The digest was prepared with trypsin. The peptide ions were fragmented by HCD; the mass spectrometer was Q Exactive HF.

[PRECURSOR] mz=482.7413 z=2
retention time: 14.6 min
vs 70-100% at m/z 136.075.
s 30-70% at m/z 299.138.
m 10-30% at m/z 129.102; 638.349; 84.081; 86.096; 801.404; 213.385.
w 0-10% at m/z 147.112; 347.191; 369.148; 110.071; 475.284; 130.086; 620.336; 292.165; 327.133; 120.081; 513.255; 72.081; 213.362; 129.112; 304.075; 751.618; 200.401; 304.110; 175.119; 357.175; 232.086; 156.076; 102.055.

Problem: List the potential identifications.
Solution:
1) YYYKAEK - 99%

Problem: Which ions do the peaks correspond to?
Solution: 136.08: immonium Y | 299.14: a2 | 129.10: y1-H2O | 638.35: y5 | 84.08: immonium K-NH3 | 801.40: y6 | 147.11: y1 | 347.19: y3 | 475.28: y4 | 130.09: y1-NH3 | 620.34: y5-H2O | 292.17: int. YK | 327.13: b2 | 102.06: immonium E

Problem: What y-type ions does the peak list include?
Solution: y1, y3, y4, y5 and y6.